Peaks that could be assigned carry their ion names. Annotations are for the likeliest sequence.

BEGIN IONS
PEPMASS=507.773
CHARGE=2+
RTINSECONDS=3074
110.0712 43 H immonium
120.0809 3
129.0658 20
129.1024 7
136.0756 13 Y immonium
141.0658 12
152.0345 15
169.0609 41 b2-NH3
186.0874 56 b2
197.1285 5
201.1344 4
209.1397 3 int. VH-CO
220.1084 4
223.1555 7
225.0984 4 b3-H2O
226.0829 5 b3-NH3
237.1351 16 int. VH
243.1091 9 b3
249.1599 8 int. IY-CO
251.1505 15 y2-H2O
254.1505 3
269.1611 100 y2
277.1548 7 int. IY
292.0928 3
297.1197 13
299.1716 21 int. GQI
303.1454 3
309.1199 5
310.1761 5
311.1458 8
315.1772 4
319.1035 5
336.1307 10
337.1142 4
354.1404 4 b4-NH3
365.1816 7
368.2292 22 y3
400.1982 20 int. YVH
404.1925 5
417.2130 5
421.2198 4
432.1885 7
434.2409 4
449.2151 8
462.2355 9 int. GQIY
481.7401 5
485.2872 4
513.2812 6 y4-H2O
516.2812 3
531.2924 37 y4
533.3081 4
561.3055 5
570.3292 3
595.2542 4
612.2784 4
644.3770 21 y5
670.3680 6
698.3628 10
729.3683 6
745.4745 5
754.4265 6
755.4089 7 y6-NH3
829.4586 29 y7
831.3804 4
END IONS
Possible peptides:
1. GQGQIYVHL, probability 99%
Modified residues: none
Calculated mass: 1013.5294 Da
Share of listed intensity explained: 66%
Bond coverage: 6 of 8
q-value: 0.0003
Source protein: Mannose-1-phosphate guanylyltransferase regulatory subunit alpha (GMPPA, Q96IJ6)
Position in protein: 232-240
Precursor neutral mass: 1013.531 Da
Stretches of unproven order: G1-Q2, H8-L9

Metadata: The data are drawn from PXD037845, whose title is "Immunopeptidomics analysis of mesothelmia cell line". Origin (species): Homo sapiens. Peptides analyzed as is, no protease digest. Instrument: Orbitrap Fusion.